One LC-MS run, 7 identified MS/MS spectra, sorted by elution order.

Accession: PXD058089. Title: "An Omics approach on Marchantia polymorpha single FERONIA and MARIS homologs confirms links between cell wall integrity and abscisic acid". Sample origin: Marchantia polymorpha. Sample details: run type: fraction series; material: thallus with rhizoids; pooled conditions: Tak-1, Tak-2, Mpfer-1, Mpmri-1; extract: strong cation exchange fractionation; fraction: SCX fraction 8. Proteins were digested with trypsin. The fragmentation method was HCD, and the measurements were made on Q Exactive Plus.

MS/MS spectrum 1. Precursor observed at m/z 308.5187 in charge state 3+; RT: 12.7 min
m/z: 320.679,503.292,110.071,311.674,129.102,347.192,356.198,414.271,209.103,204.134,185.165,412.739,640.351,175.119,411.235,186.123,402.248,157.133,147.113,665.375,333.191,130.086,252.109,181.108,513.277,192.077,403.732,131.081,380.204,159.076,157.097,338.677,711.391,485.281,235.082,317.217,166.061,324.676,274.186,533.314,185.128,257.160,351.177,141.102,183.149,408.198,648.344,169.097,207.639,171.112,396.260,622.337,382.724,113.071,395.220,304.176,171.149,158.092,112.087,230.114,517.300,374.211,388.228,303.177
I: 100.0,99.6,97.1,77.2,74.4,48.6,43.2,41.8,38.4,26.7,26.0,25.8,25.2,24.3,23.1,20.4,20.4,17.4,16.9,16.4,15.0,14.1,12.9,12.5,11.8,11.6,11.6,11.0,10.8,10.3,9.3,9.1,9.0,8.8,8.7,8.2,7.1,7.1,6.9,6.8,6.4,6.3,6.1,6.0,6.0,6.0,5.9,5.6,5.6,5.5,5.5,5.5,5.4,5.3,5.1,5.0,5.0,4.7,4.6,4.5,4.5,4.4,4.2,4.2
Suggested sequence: VLAHTQVR [99%]
Theoretical neutral mass: 922.5348 Da
Mass error: -0.6 ppm
Matched intensity: 61%
Measured neutral mass: 922.534 Da
Peak assignments:
| m/z | ion |
|---|---|
| 175.119 | y1+ +R |
| 274.186 | y2+ +V |
| 402.248 | y3+ +Q |
| 503.292 | y4+ +T |
| 640.351 | y5+ +H |
| 320.679 | y5++ |
| 711.391 | y6+ +A |
| 356.198 | y6++ |
| 412.739 | y7++ +L |
| 158.092 | y1-NH3+ |
| 257.160 | y2-NH3+ |
| 485.281 | y4-H2O+ |
| 622.337 | y5-H2O+ |
| 311.674 | y5-H2O++ |
| 347.192 | y6-H2O++ |
| 403.732 | y7-H2O++ |
| 185.165 | a2+ |
| 157.133 | LA-CO internal |
| 181.108 | AH-CO internal |
| 185.128 | LA internal |
| 209.103 | AH internal |
| 230.114 | TQ internal |
| 110.071 | H immonium |
| 112.087 | R-NH3 immonium |

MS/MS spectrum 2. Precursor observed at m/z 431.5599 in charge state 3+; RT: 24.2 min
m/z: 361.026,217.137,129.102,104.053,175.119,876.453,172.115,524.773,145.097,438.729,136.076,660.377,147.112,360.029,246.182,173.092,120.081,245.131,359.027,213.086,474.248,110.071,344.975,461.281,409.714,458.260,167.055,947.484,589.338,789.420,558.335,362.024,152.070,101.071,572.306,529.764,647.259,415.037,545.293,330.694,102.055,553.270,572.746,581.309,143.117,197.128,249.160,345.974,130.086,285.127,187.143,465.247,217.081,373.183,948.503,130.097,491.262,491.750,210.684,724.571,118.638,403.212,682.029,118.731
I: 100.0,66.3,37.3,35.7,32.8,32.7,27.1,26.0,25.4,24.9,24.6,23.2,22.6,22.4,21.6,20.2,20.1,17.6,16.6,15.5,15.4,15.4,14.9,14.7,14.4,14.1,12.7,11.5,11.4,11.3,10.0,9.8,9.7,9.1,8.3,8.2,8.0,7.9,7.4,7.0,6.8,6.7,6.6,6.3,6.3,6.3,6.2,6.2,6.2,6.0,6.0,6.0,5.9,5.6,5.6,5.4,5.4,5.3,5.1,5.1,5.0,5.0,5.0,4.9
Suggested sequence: MLTASEAQSAKR [99%]
Theoretical neutral mass: 1291.6554 Da
Mass error: +1.9 ppm
Matched intensity: 38%
Measured neutral mass: 1291.658 Da
Peak assignments:
| m/z | ion |
|---|---|
| 175.119 | y1+ +R |
| 461.281 | y4+ +SAK |
| 589.338 | y5+ +Q |
| 660.377 | y6+ +A |
| 330.694 | y6++ |
| 789.420 | y7+ +E |
| 876.453 | y8+ +S |
| 438.729 | y8++ |
| 947.484 | y9+ +A |
| 474.248 | y9++ |
| 524.773 | y10++ +T |
| 581.309 | y11++ +L |
| 245.131 | b2+ +ML |
| 572.306 | y5-NH3+ |
| 465.247 | y9-H2O++ |
| 217.137 | a2+ |
| 101.071 | Q immonium |
| 102.055 | E immonium |
| 104.053 | M immonium |

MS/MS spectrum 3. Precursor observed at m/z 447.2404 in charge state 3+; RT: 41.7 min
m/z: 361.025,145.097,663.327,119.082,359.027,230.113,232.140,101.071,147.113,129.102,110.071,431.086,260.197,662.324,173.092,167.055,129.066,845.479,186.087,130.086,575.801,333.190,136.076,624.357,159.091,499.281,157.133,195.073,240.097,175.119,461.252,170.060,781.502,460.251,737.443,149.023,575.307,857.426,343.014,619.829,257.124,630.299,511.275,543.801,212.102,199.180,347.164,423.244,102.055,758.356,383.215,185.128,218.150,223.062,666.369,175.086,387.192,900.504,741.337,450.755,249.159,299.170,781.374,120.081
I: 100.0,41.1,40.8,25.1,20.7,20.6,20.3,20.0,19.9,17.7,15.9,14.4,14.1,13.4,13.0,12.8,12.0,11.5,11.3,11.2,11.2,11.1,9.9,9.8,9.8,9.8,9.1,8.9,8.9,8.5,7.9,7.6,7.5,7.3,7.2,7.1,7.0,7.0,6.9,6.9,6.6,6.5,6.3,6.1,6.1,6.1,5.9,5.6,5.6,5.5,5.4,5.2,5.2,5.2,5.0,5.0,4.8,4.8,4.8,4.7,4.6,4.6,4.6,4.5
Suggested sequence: TAQGHPM[+15.9949]LVELK [90%]
Theoretical neutral mass: 1338.6966 Da
Mass error: +2.1 ppm
Matched intensity: 28%
Measured neutral mass: 1338.699 Da
Peak assignments:
| m/z | ion |
|---|---|
| 147.113 | y1+ +K |
| 260.197 | y2+ +L |
| 845.479 | y7+ |
| 423.244 | y7++ |
| 619.829 | y11++ |
| 173.092 | b2+ +TA |
| 129.102 | y1-H2O+ |
| 130.086 | y1-NH3+ |
| 511.275 | y9-H2O++ |
| 575.307 | y10-H2O++ |
| 575.801 | y10-NH3++ |
| 145.097 | a2+ |
| 257.124 | AQG internal |
| 101.071 | Q immonium |
| 102.055 | E immonium |
| 110.071 | H immonium |

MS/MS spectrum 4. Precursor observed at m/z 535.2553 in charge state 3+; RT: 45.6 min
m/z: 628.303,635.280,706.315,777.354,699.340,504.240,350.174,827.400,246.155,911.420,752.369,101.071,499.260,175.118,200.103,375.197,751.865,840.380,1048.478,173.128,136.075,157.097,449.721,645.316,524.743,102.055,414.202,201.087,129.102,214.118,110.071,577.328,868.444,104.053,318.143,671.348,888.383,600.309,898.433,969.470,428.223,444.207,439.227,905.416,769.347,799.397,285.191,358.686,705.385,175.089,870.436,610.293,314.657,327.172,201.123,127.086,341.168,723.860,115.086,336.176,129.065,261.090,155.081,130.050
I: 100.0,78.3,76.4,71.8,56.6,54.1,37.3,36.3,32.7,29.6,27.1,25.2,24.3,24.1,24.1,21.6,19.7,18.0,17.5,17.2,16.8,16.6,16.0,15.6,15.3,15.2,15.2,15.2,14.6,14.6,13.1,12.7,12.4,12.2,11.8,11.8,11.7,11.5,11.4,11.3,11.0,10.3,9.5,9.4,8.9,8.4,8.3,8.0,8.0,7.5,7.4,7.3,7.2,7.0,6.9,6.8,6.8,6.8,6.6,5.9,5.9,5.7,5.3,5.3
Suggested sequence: ARAEAEAQAAMEEAR [99%]
Theoretical neutral mass: 1602.7420 Da
Mass error: +1.3 ppm
Matched intensity: 71%
Measured neutral mass: 1602.744 Da
Peak assignments:
| m/z | ion |
|---|---|
| 175.118 | y1+ +R |
| 246.155 | y2+ +A |
| 375.197 | y3+ +E |
| 504.240 | y4+ +E |
| 635.280 | y5+ +M |
| 318.143 | y5++ |
| 706.315 | y6+ +A |
| 777.354 | y7+ +A |
| 905.416 | y8+ +Q |
| 428.223 | b4+ |
| 499.260 | b5+ +A |
| 628.303 | b6+ +E |
| 314.657 | b6++ |
| 699.340 | b7+ +A |
| 350.174 | b7++ |
| 827.400 | b8+ +Q |
| 414.202 | b8++ |
| 898.433 | b9+ +A |
| 449.721 | b9++ |
| 969.470 | b10+ +A |
| 888.383 | y8-NH3+ |
| 444.207 | y8-H2O++ |
| 610.293 | b6-H2O+ |
| 341.168 | b7-H2O++ |
| 600.309 | a6+ |
| 671.348 | a7+ |
| 799.397 | a8+ |
| 870.436 | a9+ |
| 200.103 | AQ internal |
| 201.087 | AE internal |
| 261.090 | ME internal |
| 101.071 | Q immonium |
| 102.055 | E immonium |
| 104.053 | M immonium |
Likely interfering peptide: VGGVGALHAASQDTYR, charge 3, m/z 534.61; its peaks: b2+ 157.097, b3+ 214.118, y3+ 439.227, y6+ 769.347, y7+ 840.380, y8+ 911.420, y9+ 1048.478

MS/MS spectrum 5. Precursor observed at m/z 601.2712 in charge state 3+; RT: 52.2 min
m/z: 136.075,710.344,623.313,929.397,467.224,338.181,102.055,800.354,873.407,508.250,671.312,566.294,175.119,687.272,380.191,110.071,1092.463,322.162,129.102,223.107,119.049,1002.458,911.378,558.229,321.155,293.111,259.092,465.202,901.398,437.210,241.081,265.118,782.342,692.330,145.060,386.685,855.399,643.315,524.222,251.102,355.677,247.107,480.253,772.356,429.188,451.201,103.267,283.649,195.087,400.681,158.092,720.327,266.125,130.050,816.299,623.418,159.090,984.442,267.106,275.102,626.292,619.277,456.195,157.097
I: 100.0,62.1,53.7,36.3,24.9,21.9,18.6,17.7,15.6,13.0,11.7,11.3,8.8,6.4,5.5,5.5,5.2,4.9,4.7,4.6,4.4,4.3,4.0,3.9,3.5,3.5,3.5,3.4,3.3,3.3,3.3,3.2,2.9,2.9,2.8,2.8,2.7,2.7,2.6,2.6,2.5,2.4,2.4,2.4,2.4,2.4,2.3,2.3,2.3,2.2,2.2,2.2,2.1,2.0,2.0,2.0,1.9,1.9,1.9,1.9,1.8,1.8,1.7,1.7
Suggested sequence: LEHGAYEEYSGVEYR [99%]
Theoretical neutral mass: 1800.7955 Da
Mass error: -2.1 ppm
Matched intensity: 92%
Measured neutral mass: 1800.792 Da
Peak assignments:
| m/z | ion |
|---|---|
| 175.119 | y1+ +R |
| 338.181 | y2+ +Y |
| 467.224 | y3+ +E |
| 566.294 | y4+ +V |
| 283.649 | y4++ |
| 623.313 | y5+ +G |
| 710.344 | y6+ +S |
| 355.677 | y6++ |
| 873.407 | y7+ +Y |
| 1002.458 | y8+ +E |
| 380.191 | b3+ +LEH |
| 437.210 | b4+ +G |
| 508.250 | b5+ +A |
| 671.312 | b6+ +Y |
| 800.354 | b7+ +E |
| 400.681 | b7++ |
| 929.397 | b8+ +E |
| 465.202 | b8++ |
| 1092.463 | b9+ +Y |
| 158.092 | y1-NH3+ |
| 321.155 | y2-NH3+ |
| 692.330 | y6-H2O+ |
| 855.399 | y7-H2O+ |
| 984.442 | y8-H2O+ |
| 782.342 | b7-H2O+ |
| 911.378 | b8-H2O+ |
| 456.195 | b8-H2O++ |
| 480.253 | a5+ |
| 643.315 | a6+ |
| 772.356 | a7+ |
| 901.398 | p++ |
| 129.102 | GV-CO internal |
| 145.060 | SG internal |
| 157.097 | GV internal |
| 195.087 | HG internal |
| 223.107 | YS-CO internal |
| 241.081 | EE-H2O internal |
| 251.102 | YS internal |
| 259.092 | EE internal |
| 265.118 | YE-CO internal |
| 266.125 | HGA internal |
| 267.106 | EH internal |
| 275.102 | YE-H2O internal |
| 293.111 | YE internal |
| 429.188 | HGAY internal |
| 102.055 | E immonium |
| 110.071 | H immonium |
| 136.075 | Y immonium |

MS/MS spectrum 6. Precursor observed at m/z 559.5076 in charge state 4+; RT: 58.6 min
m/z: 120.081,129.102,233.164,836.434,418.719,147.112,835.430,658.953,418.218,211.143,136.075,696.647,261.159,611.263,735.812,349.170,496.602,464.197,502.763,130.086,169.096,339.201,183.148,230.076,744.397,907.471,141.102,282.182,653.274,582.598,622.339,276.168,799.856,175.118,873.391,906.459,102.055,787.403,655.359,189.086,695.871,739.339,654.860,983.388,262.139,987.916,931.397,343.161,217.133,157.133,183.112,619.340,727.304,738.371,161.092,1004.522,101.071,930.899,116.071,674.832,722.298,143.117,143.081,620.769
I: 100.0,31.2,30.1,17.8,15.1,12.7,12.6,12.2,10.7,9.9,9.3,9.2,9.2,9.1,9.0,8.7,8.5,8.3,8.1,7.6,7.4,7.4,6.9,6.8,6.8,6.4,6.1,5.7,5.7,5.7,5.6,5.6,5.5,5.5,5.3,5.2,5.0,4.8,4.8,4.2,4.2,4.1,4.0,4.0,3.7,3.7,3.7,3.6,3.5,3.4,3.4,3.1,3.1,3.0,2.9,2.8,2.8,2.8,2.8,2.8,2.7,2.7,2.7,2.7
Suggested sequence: FLNDFKTEKEDEQFDSDK [99%]
Theoretical neutral mass: 2234.0015 Da
Mass error: -0.1 ppm
Matched intensity: 58%
Measured neutral mass: 2234.001 Da
Peak assignments:
| m/z | ion |
|---|---|
| 147.112 | y1+ +K |
| 262.139 | y2+ +D |
| 349.170 | y3+ +S |
| 464.197 | y4+ +D |
| 611.263 | y5+ +F |
| 983.388 | y8+ +DEQ |
| 620.769 | y10++ +KE |
| 735.812 | y12++ +TE |
| 799.856 | y13++ +K |
| 873.391 | y14++ +F |
| 582.598 | y14+++ |
| 930.899 | y15++ +D |
| 987.916 | y16++ +N |
| 658.953 | y16+++ |
| 696.647 | y17+++ +L |
| 261.159 | b2+ +FL |
| 129.102 | y1-H2O+ |
| 130.086 | y1-NH3+ |
| 722.298 | y6-NH3+ |
| 727.304 | y12-NH3++ |
| 233.164 | a2+ |
| 230.076 | ND internal |
| 343.161 | LND internal |
| 101.071 | Q immonium |
| 102.055 | E immonium |
| 120.081 | F immonium |
| 931.397 | y15++ 13C |
Likely interfering peptide: LPAPGYLETR, charge 2, m/z 558.81; its peaks: y1+ 175.118, b2+ 211.143, y2+ 276.168, b3+ 282.182, y6+ 738.371, y7+ 835.430, y8+ 906.459

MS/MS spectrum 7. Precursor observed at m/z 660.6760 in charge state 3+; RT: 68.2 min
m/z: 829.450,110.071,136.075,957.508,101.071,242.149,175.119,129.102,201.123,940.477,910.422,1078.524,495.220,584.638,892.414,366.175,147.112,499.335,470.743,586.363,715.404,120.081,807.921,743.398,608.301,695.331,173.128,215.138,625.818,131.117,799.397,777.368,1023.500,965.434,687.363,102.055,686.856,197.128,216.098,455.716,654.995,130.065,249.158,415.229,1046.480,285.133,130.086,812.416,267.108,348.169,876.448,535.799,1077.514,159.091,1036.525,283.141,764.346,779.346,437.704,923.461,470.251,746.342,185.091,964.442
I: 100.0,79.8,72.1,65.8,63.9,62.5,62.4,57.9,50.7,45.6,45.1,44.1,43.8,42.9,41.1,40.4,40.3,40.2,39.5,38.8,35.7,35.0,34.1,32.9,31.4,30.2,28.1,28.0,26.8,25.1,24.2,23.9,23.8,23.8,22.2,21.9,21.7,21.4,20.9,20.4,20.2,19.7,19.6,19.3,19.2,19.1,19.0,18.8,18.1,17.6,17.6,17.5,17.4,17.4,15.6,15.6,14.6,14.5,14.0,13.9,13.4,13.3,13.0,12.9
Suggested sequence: DLHELSSQIQNESPVKR [99%]
Theoretical neutral mass: 1979.0072 Da
Mass error: -0.5 ppm
Matched intensity: 68%
Measured neutral mass: 1979.006 Da
Peak assignments:
| m/z | ion |
|---|---|
| 175.119 | y1+ +R |
| 499.335 | y4+ +PVK |
| 586.363 | y5+ +S |
| 715.404 | y6+ +E |
| 829.450 | y7+ +N |
| 415.229 | y7++ |
| 957.508 | y8+ +Q |
| 535.799 | y9++ +I |
| 686.856 | y12++ +SSQ |
| 743.398 | y13++ +L |
| 807.921 | y14++ +E |
| 876.448 | y15++ +H |
| 584.638 | y15+++ |
| 366.175 | b3+ +DLH |
| 495.220 | b4+ +E |
| 608.301 | b5+ +L |
| 695.331 | b6+ +S |
| 348.169 | b6++ |
| 910.422 | b8+ +SQ |
| 455.716 | b8++ |
| 1023.500 | b9+ +I |
| 812.416 | y7-NH3+ |
| 940.477 | y8-NH3+ |
| 470.251 | y8-H2O++ |
| 470.743 | y8-NH3++ |
| 799.397 | y14-NH3++ |
| 764.346 | b7-H2O+ |
| 892.414 | b8-H2O+ |
| 201.123 | a2+ |
| 654.995 | p-NH3+++ |
| 185.091 | SP internal |
| 197.128 | PV internal |
| 216.098 | SQ internal |
| 242.149 | QI internal |
| 267.108 | HE internal |
| 101.071 | Q immonium |
| 102.055 | E immonium |
| 110.071 | H immonium |
| 687.363 | y12++ 13C |